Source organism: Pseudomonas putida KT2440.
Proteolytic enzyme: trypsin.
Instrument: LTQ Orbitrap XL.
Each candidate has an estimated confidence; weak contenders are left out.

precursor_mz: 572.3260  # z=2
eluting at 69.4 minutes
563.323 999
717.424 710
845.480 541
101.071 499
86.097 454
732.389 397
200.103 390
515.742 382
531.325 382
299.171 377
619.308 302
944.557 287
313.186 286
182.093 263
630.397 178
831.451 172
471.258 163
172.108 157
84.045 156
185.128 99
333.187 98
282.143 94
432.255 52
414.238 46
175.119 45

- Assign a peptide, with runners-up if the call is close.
  QAVQSVVVSAR
Match confidence: confident, 99%

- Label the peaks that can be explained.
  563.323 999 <prec-18^2+>
717.424 710 <y7>
845.480 541 <y8>
101.071 499 <a1>
86.097 454 <?>
732.389 397 <?>
200.103 390 <b2>
515.742 382 <?>
531.325 382 <y5>
299.171 377 <b3>
619.308 302 <?>
944.557 287 <y9>
313.186 286 <?>
182.093 263 <b2-18>
630.397 178 <y6>
831.451 172 <?>
471.258 163 <?>
172.108 157 <a2>
84.045 156 <imm(Q-17)>
185.128 99 <?>
333.187 98 <y3>
282.143 94 <b3-17>
432.255 52 <y4>
414.238 46 <y8-18^2+>
175.119 45 <y1>

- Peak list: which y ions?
  y1, y3, y4, y5, y6, y7, y8 and y9.

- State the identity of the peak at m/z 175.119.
  The identity of the m/z 175.119 peak is y1: the last residue (R), charge 1+.

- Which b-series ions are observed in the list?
  b2 and b3.

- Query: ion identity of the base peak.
  The peak at m/z 563.323 is the ion prec-18^2+, which here means the whole peptide after loss of water.